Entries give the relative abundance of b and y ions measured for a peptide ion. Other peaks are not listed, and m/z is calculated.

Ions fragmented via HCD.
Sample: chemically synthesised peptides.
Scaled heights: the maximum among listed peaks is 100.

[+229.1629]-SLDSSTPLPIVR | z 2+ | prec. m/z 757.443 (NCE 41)
175.119 94 y1
274.187 16 y2
317.202 59 b1
387.271 3 y3
430.286 22 b2
484.324 39 y4
545.313 98 b3
597.408 1 y5
632.345 25 b4
694.461 40 y6
719.377 35 b5
795.509 10 y7
820.425 71 b6
882.541 13 y8
917.478 6 b7
969.573 100 y9
1030.562 45 b8
1084.600 20 y10
1197.684 16 y11
1240.699 5 b10

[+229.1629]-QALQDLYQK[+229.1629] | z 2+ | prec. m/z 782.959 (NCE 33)
358.229 68 b1
376.276 47 y1
429.266 55 b2
504.334 41 y2
542.350 43 b3
667.398 39 y3
670.409 25 b4
780.482 72 y4
785.435 100 b5
895.509 34 y5
898.520 38 b6
1023.567 31 y6
1061.583 24 b7
1136.651 29 y7
1189.641 19 b8
1207.688 49 y8

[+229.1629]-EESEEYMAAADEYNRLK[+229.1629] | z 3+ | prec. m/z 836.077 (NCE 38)
323.234 6 y3(2+)
359.213 38 b1
376.276 62 y1
380.256 3 y4(2+)
461.787 24 y5(2+)
488.255 26 b2
489.360 29 y2
526.309 100 y6(2+)
575.287 15 b3
583.822 6 y7(2+)
619.341 9 y8(2+)
654.859 12 y9(2+)
690.378 12 y10(2+)
704.330 29 b4
755.898 12 y11(2+)
833.373 88 b5
837.430 18 y12(2+)
901.951 9 y13(2+)
922.567 9 y5
996.436 65 b6
1009.436 6 b15(2+)
1051.610 15 y6
1065.978 6 b16(2+)
1074.510 9 y16(2+)
1127.476 24 b7
1198.514 12 b8
1237.674 12 y8
1269.551 6 b9
1308.711 12 y9
1379.748 12 y10
1455.615 6 b11
1510.789 6 y11
1673.852 3 y12

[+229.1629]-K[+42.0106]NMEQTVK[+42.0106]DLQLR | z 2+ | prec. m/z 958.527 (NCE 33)
175.119 36 y1
288.203 8 y2
400.276 46 b1
416.262 7 y3
502.258 3 b6(2+)
514.319 27 b2
529.346 100 y4
644.373 10 y5
645.359 17 b3
774.402 19 b4
814.478 10 y6
902.460 14 b5
913.547 6 y7
1003.508 11 b6
1014.594 7 y8
1102.576 11 b7
1142.653 7 y9
1272.682 14 b8
1387.709 11 b9
1402.736 3 y11
1516.779 3 y12